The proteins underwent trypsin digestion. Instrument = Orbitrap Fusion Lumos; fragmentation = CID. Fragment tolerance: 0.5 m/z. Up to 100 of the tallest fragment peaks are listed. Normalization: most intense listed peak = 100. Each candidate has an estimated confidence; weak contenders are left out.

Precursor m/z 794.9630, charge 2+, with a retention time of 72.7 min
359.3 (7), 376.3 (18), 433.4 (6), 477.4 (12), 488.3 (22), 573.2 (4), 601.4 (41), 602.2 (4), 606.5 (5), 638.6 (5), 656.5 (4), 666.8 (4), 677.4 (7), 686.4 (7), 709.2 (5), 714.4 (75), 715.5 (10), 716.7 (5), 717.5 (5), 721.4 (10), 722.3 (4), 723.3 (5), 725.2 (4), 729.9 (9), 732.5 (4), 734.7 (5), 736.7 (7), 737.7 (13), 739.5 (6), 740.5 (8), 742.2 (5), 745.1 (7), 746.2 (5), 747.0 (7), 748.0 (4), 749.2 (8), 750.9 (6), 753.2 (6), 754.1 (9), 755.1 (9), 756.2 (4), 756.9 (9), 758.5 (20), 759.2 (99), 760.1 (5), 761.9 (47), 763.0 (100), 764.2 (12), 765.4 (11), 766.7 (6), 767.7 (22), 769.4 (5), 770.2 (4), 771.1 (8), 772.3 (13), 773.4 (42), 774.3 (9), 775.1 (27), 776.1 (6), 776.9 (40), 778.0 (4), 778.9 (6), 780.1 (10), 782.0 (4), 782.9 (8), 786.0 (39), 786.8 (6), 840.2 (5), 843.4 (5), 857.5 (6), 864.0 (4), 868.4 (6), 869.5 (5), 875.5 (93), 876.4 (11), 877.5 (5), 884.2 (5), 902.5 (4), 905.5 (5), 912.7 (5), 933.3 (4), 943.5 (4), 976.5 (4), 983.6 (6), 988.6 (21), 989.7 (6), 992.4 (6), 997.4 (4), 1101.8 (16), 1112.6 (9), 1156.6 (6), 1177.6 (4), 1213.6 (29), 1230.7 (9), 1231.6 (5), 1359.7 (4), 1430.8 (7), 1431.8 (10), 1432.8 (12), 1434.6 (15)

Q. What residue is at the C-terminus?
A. Lysine, symbol K.

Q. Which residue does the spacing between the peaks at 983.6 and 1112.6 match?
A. Difference 129.0, in line with glutamate (E) (residue mass 129.0).

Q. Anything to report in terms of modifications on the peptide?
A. Yes, list a TMT 6/10/11-plex tag on the N-terminus and a TMT 6/10/11-plex tag on K10.

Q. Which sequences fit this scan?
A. (+229.16)-EELLPTAETK(+229.16)
Match confidence: 99%

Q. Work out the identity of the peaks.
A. 376.3 -> y1, 477.4 -> y2, 488.3 -> b2, 573.2 -> a3, 601.4 -> b3, 602.2 -> b3 iso1, 606.5 -> y3, 677.4 -> y4, 686.4 -> a4, 714.4 -> b4, 715.5 -> b4 iso1, 786.0 -> prec-H2O++, 857.5 -> y6-H2O, 875.5 -> y6, 876.4 -> y6 iso1, 983.6 -> b7, 988.6 -> y7, 989.7 -> y7 iso1, 1101.8 -> y8, 1112.6 -> b8, 1213.6 -> b9, 1230.7 -> y9, 1231.6 -> y9 iso1

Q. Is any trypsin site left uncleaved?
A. Missed cleavages: none.